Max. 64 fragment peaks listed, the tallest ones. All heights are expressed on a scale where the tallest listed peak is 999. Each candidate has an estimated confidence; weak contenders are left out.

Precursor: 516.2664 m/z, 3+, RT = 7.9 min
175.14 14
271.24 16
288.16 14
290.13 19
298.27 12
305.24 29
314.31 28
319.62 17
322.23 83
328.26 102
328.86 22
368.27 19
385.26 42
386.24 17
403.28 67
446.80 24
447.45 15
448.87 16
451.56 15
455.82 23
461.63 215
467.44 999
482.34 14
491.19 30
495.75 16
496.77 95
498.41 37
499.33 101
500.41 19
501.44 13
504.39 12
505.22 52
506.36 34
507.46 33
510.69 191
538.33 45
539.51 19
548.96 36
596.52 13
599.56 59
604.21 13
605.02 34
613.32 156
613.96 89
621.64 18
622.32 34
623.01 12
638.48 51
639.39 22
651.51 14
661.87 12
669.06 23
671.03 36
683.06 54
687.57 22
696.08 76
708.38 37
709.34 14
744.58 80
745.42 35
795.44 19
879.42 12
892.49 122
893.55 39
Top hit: RNNNRPSGISERF, 0.99
Modifications: none; Molecular formula: C63H103N25O21; Theoretical neutral mass: 1545.7760 Da; Precursor error: +0.9 ppm; Explained intensity: 38%; Backbone bonds with an ion: 9 of 12; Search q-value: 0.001; Source protein: Immunoglobulin lambda variable 10-54 (IGLV10-54, A0A075B6I4); Protein positions: 70-82; Residues whose order the peaks leave open: P6-S7, G8-I9
Fragment matches: {"y2-NH3": 305.24, "y2": 322.23, "b5 2+": 328.26, "b3": 385.26, "y8 2+": 446.80, "b12 3+": 461.63, "b4": 499.33, "b4 iso1": 500.41, "b9 2+": 505.22, "precursor-H2O 3+": 510.69, "y4": 538.33, "y4 iso1": 539.51, "b10 2+": 548.96, "b11 2+": 613.32, "y12 2+": 696.08, "y6": 708.38, "y6 iso1": 709.34, "y8": 892.49, "y8 iso1": 893.55}

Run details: Sample source (organism): Homo sapiens. The sample: method: Orbitrap Fusion Lumos, chymotrypsin digest, CID. Digestion of the proteins employed chymotrypsin. Ions fragmented via CID. The fragment scans are low resolution (about ±0.5 m/z).